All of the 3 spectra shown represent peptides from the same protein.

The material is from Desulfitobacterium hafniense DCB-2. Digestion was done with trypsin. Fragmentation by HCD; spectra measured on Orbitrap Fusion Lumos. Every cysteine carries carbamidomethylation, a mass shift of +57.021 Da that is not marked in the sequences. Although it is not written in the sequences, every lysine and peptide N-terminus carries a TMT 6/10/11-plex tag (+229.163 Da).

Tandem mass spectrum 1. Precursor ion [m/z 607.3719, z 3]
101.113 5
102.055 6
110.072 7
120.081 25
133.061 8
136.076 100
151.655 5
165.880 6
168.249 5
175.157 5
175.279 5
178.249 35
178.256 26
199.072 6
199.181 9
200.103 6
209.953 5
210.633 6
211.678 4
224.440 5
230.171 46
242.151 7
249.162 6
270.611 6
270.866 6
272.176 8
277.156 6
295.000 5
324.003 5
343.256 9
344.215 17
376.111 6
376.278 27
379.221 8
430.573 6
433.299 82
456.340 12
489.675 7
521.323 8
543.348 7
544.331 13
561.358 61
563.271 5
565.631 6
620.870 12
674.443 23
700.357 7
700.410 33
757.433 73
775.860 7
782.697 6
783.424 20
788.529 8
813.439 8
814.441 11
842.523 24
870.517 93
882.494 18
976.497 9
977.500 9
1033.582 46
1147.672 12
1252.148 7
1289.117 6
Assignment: LIEN[+0.9840]GIYLIQGK
How sure: 98%
Peak assignments:
136.076  Y immonium
870.517  b6
433.299  y2
757.433  b5
561.358  y3
230.171  tag ion
1033.582  b7
700.410  b4
376.278  y1
842.523  a6
674.443  y4
544.331  y3-NH3
456.340  b2
343.256  b1
543.348  y3-H2O
242.151  internal-IQ
249.162  internal-IY-CO
277.156  internal-IY
102.055  E immonium

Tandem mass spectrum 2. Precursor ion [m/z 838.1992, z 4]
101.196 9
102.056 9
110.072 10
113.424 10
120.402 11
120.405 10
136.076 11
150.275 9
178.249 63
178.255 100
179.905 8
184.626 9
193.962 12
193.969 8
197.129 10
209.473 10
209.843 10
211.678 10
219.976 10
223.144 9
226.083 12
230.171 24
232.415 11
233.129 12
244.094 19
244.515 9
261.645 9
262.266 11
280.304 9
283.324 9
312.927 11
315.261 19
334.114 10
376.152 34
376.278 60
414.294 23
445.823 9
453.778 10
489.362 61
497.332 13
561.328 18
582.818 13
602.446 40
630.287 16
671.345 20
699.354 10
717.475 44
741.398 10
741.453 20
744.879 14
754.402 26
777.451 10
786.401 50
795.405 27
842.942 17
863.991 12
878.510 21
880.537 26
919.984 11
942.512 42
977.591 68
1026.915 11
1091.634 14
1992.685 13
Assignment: IAM[+15.9949]PFHPSNTFTIAELNENPYDILK
How sure: 99%
Peak assignments:
977.591  y6
489.362  y2
376.278  y1
786.401  b12-H2O++
717.475  y4
942.512  b6
602.446  y3
376.152  internal-PYD
795.405  b12++
880.537  y5
230.171  tag ion
414.294  b2
878.510  b6-CH4SO
741.453  b5-CH4SO
671.345  b10++
244.094  internal-NE
315.261  a1
561.328  b3
842.942  b13-H2O++
744.879  b11++
1091.634  y7
497.332  b3-CH4SO
226.083  internal-NE-H2O
136.076  Y immonium
110.072  H immonium
102.056  E immonium

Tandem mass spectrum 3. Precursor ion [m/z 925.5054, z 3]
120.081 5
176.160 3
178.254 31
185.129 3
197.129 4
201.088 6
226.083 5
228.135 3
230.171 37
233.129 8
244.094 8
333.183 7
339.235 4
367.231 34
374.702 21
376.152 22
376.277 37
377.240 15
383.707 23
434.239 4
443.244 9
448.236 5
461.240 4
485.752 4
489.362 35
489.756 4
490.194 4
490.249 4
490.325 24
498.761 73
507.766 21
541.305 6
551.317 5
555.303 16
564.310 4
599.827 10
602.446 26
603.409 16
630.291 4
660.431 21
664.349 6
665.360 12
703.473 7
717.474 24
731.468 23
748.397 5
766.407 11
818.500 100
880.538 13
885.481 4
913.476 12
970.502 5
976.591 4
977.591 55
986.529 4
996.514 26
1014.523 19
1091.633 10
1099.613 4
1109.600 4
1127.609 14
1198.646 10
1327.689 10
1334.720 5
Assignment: HPSNTFTIAELNENPYDILK
How sure: 99%
Peak assignments:
498.761  b7-H2O++
977.591  y6
376.277  y1
230.171  tag ion
489.362  y2
367.231  b1
996.514  b7-H2O
602.446  y3
717.474  y4
383.707  b5++
376.152  internal-PYD
507.766  b7++
374.702  b5-H2O++
1014.523  b7
555.303  b8-H2O++
1127.609  b8
880.538  y5
913.476  b6
665.360  b4
766.407  b5
1327.689  b10
1198.646  b9
599.827  b9++
1091.633  y7
244.094  internal-NE
333.183  b4++
664.349  b10++
201.088  internal-AE
1334.720  y9
448.236  b6-H2O++
120.081  F immonium
551.317  b3
226.083  internal-NE-H2O
748.397  b5-H2O
339.235  a1
1099.613  a8
564.310  b8++
1109.600  b8-H2O
885.481  a6
986.529  a7
490.194  internal-NPYD
228.135  internal-LN
185.129  internal-IA

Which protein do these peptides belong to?
Aconitate hydratase domain protein (Dhaf_1133, B8FZW9).

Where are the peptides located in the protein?
LIENGIYLIQGK (4-15), IAMPFHPSNTFTIAELNENPYDILK (317-341), HPSNTFTIAELNENPYDILK (322-341).

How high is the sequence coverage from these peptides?
In residues: 37 of 783, or 5%.